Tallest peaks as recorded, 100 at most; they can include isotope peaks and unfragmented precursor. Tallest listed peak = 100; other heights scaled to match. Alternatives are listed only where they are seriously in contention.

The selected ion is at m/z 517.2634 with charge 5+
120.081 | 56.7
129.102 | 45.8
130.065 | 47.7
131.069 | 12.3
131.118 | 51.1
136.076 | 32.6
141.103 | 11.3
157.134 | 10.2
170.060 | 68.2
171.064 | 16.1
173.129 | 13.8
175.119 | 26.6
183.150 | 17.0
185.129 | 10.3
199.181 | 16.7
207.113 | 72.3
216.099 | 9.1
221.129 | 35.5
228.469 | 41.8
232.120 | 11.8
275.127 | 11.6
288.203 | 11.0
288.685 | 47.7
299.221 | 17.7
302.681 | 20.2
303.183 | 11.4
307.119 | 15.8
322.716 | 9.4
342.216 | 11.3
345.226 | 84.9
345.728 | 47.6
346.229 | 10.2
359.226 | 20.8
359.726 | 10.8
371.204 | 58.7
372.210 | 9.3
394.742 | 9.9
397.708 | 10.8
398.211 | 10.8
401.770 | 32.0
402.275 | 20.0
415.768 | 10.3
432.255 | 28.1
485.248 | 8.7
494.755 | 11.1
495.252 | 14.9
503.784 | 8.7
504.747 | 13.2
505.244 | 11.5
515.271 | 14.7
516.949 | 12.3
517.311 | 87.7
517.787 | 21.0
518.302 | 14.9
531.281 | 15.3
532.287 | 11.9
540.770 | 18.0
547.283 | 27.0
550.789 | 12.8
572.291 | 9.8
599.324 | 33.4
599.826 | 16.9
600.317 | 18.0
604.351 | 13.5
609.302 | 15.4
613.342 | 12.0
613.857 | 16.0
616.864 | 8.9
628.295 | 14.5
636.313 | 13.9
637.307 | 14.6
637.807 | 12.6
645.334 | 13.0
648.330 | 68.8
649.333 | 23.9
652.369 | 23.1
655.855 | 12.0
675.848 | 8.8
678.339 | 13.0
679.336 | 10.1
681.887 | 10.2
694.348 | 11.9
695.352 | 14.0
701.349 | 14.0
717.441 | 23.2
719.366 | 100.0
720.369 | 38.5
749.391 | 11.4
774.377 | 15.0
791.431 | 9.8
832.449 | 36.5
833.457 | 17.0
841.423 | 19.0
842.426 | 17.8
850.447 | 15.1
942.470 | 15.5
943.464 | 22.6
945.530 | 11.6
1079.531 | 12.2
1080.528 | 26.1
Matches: {"SFNQSSHLYAHLPIHTGEKPYR": "90%"}
Modified residues: none; Formula: C117H172N34O33; Precursor error: -0.8 ppm; Intensity explained: 15%; Protein match: Zinc finger protein 235 (ZNF235, Q14590); Taxon: Homo sapiens; Observed mass: 2581.281 Da; Order not fixed by the main ion series: S1-H11, I14-H15, G17-Y21
Interpreted peaks:
- 175.119: y1 +R
- 749.391: y6
- 850.447: y7 +T
- 550.789: y9(2+) +IH
- 599.324: y10(2+) +P
- 655.855: y11(2+) +L
- 485.248: y8-H2O(2+)
- 832.449: y14-H2O(2+)
- 207.113: a2
- 120.081: Imm-F
- 136.076: Imm-Y
- 599.826: y10(2+)+i
Probably mixed in: HGKAPILIATDVASR [z=3] - y4 432.255, y5 547.283, y6 648.330, b7 717.441, y7 719.366

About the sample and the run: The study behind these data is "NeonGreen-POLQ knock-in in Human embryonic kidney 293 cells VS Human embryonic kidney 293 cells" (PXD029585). Material from Homo sapiens was analysed. Digest: trypsin. The instrument in this experiment was Orbitrap Exploris 480; ions were fragmented by HCD.